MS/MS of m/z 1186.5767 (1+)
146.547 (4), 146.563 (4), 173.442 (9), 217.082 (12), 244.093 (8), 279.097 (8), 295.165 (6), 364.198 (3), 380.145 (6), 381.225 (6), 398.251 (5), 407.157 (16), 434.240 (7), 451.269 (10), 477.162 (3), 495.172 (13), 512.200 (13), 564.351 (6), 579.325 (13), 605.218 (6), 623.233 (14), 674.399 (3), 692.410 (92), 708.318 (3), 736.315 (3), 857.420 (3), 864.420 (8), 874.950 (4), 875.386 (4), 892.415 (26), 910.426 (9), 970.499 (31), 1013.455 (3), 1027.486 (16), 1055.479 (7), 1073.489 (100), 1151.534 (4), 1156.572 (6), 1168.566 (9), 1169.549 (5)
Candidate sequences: {"SEYDQIRYI": "99%"}
PTMs: none
Formula: C53H79N13O18
Precursor mass error: +2.4 ppm
Order not fixed by the main ion series: S1-E2
Annotated peaks:
692.410 → y5
970.499 → y7
892.415 → b7
407.157 → int YDQ
1027.486 → a8
623.233 → b5
495.172 → b4
217.082 → b2
451.269 → y3
1168.566 → precursor-H2O
279.097 → int YD
864.420 → a7
244.093 → int DQ
1055.479 → b8
605.218 → b5-H2O
380.145 → b3
295.165 → y2
564.351 → y4
1169.549 → precursor-NH3
398.251 → int QIR
875.386 → b7-NH3
708.318 → a6
736.315 → b6
477.162 → b4-H2O

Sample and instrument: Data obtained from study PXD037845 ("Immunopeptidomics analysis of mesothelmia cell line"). In terms of species, the sample is from Homo sapiens. Protease treatment was omitted before the peptides were measured. MS instrument: Orbitrap Fusion.